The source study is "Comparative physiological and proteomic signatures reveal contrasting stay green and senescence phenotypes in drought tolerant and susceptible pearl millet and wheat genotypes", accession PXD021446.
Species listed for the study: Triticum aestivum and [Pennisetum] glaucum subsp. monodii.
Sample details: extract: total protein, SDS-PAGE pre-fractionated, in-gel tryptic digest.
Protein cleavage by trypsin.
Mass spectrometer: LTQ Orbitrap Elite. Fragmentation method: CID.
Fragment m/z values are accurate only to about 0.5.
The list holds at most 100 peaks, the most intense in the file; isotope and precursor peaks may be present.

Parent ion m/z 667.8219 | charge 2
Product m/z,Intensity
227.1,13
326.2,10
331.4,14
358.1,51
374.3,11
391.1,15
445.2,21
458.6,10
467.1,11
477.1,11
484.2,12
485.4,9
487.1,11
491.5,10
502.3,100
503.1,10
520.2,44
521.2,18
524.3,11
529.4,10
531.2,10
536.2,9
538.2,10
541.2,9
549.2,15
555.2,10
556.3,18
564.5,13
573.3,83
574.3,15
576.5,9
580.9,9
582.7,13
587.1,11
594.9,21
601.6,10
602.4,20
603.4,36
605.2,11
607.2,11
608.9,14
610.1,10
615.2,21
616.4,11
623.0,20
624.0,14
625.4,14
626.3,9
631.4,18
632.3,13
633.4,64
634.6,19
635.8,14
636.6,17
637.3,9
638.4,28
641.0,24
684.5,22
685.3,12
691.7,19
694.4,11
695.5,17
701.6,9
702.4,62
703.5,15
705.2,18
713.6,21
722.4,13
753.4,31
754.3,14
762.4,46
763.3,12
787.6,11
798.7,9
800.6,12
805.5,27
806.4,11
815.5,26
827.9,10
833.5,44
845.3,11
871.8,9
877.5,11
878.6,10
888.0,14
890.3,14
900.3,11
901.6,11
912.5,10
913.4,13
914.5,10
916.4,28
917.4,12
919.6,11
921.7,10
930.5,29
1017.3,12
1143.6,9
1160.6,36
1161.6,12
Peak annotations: y4 = 445.2 | y5 +G = 502.3 | y6 +A = 573.3 | y7 +E = 702.4 | y8 +L = 815.5 | y9 +D = 930.5 | y11++ +FQ = 603.4 | b4 = 520.2 | b5 +L = 633.4 | b6 +E = 762.4 | b7 +A = 833.5 | b11 = 1160.6 | y6-NH3 = 556.3 | y9-H2O = 912.5 | b4 iso1 = 521.2 | y6 iso1 = 574.3 | y7 iso1 = 703.5 | b6 iso1 = 763.3 | b11 iso1 = 1161.6
Peptide: (ac)-SFQDLEAGNGVR, 0.99
Modifications: acetylation on the N-terminus
Error: +2.2 ppm
Matched intensity: 38%
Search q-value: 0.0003